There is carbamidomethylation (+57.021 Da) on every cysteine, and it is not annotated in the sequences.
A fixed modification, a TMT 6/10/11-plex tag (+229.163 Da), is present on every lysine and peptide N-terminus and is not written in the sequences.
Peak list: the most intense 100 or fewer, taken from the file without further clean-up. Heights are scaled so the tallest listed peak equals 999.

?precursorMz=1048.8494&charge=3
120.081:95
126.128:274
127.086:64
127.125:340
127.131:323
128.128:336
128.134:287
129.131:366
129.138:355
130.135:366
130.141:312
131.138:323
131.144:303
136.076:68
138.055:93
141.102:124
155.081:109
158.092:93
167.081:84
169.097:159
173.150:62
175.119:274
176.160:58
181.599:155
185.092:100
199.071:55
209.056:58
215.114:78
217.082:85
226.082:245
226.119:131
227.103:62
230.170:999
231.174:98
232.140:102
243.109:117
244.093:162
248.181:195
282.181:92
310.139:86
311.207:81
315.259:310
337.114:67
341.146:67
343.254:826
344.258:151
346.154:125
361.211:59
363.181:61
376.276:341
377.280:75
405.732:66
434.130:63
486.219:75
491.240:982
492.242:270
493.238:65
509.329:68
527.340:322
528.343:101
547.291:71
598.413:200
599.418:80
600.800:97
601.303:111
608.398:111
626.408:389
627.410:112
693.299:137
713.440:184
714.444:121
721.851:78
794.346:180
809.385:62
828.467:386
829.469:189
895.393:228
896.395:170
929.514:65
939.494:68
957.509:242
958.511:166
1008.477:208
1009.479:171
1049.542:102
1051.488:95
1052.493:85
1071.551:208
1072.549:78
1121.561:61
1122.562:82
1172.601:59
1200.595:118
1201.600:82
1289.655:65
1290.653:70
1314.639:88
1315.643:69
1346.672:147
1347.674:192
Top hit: LPSVSDENENQLAGDGPALLTTSDGAMGR (99%)
Modified residues: only the fixed ones
Theoretical neutral mass: 3143.5244 Da
Share of listed intensity explained: 85%
Protein: Consortin, connexin sorting protein (Cnst, A0A8I5ZKG8)
Order taken from the database: P2-S3, Q11-D15, P17-A18, S23-D24, G25-A26
Ions assigned: 230.170 (intact tag) | 491.240 (y5+) | 343.254 (b1+) | 626.408 (b4+) | 828.467 (b6+) | 129.131 (reporter ion) | 130.135 (reporter ion) | 129.138 (reporter ion) | 127.125 (reporter ion) | 128.128 (reporter ion) | 127.131 (reporter ion) | 131.138 (reporter ion) | 527.340 (b3+) | 130.141 (reporter ion) | 315.259 (a1+) | 131.144 (reporter ion) | 128.134 (reporter ion) | 126.128 (reporter ion) | 175.119 (y1+) | 492.242 (y5+ 13C) | 226.082 (internal EN-H2O) | 957.509 (b7+) | 895.393 (y9+) | 1071.551 (b8+) | 1008.477 (y10+) | 598.413 (a4+) | 1347.674 (y14+ 13C) | 829.469 (b6+ 13C) | 713.440 (b5+) | 794.346 (y8+) | 1009.479 (y10+ 13C) | 896.395 (y9+ 13C) | 958.511 (b7+ 13C) | 244.093 (internal EN) | 169.097 (internal PA) | 344.258 (b1+ 13C) | 1346.672 (y14+) | 693.299 (y7+) | 226.119 (internal GPA) | 346.154 (y3-NH3+) | 141.102 (internal PA-CO) | 714.444 (b5+ 13C) | 1200.595 (b9+) | 243.109 (internal NQ) | 627.410 (b4+ 13C) | 608.398 (b4-H2O+) | 155.081 (internal GP) | 232.140 (y2+) | 528.343 (b3+ 13C) | 185.092 (internal PS) | 231.174 (intact tag 13C) | 158.092 (y1-NH3+) | 282.181 (internal PAL) | 1314.639 (b10+) | 167.081 (internal PS-H2O) | 1201.600 (b9+ 13C) | 1122.562 (y11+ 13C) | 599.418 (a4+ 13C) | 215.114 (y2-NH3+) | 1072.549 (b8+ 13C) | 486.219 (internal PSVSD) | 1290.653 (y13+ 13C) | 1315.643 (b10+ 13C) | 509.329 (b3-H2O+) | 939.494 (b7-H2O+) | 341.146 (internal DGPA) | 1289.655 (y13+) | 929.514 (a7+) | 127.086 (internal GP-CO) | 363.181 (y3+) | 1121.561 (y11+) | 1172.601 (a9+)

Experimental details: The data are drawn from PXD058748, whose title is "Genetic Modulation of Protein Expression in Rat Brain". The material is from Rattus norvegicus. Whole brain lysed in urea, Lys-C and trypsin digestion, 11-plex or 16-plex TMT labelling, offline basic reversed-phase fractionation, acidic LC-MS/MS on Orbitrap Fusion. Sample details: material: whole brain. Protease for the digest: trypsin. MS instrument: Orbitrap Fusion | fragmentation: HCD.